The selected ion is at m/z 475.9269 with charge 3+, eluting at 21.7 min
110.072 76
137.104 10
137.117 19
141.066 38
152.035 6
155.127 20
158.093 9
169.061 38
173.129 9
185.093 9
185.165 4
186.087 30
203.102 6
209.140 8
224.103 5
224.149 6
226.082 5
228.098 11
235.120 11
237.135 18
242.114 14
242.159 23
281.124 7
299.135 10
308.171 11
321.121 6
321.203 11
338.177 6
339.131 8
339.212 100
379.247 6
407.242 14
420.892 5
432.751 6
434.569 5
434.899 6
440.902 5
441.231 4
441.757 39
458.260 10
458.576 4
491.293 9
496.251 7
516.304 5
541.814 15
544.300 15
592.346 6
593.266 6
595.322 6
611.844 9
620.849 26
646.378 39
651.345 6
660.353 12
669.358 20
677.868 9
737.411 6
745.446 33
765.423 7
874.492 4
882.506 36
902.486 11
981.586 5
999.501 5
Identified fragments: 155.127: y1 +K[+8.0142], 242.159: y2 +S, 339.212: y3 +P, 646.378: y6 +GIH, 745.446: y7 +V, 882.506: y8 +H, 441.757: y8++, 491.293: y9++ +V, 541.814: y10++ +T, 620.849: y12++ +GT, 677.868: y13++ +N, 186.087: b2 +AN, 137.117: y1-H2O, 224.149: y2-H2O, 321.203: y3-H2O, 458.260: y4-H2O, 432.751: y8-H2O++, 611.844: y12-H2O++, 669.358: y13-NH3++, 169.061: b2-NH3, 226.082: b3-NH3, 158.093: a2, 185.093: int PS, 203.102: int TT, 209.140: int VH-CO, 235.120: int HP, 237.135: int VH, 308.171: int GIH, 407.242: int HVGI, 110.072: immonium H
Top candidate: ANGTTVHVGIHPSK[+8.0142]
Probability correct: 99%
Formula: C55[13C]6H100N18[15N]2O19
Theoretical neutral mass: 1424.7616 Da
Matched intensity: 71%
Measured neutral mass: 1424.759 Da

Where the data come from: Sample: Homo sapiens. The protease here was trypsin. The instrument was Q Exactive, and the fragmentation method was HCD.